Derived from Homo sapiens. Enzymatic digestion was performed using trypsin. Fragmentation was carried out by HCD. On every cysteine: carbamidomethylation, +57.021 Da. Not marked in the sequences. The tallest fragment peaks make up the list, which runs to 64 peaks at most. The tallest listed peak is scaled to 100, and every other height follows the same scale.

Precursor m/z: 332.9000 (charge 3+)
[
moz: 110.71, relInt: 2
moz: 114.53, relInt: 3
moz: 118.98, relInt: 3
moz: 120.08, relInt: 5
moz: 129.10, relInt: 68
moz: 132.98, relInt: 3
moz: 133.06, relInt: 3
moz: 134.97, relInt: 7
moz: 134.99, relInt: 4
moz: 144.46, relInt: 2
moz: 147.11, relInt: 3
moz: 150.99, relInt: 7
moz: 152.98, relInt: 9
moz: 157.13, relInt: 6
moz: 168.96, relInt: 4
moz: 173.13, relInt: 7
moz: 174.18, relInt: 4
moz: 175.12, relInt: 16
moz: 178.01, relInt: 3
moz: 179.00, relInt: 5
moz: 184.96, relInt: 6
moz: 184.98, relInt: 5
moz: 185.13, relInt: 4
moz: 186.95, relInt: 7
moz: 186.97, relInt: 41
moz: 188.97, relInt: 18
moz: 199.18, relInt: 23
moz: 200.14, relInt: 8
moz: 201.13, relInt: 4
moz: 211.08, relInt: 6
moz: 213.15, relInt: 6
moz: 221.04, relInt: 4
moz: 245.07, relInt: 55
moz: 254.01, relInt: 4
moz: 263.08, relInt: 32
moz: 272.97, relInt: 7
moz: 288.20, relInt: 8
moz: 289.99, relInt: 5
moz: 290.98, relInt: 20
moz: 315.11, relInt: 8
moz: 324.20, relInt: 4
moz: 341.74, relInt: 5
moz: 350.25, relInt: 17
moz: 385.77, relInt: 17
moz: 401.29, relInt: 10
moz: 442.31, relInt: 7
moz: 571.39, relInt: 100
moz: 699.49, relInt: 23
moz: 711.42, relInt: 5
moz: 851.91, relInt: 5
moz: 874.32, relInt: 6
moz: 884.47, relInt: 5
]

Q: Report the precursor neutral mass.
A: Taking the proton mass 1.00728 off the m/z and then multiplying by 3 gives 995.678 Da.

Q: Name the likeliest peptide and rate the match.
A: LLAKGLLIR (good)

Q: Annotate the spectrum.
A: {"175.12": "y1", "288.20": "y2", "401.29": "y3", "571.39": "y5", "699.49": "y6", "350.25": "y6++", "385.77": "y7++", "442.31": "y8++", "199.18": "a2"}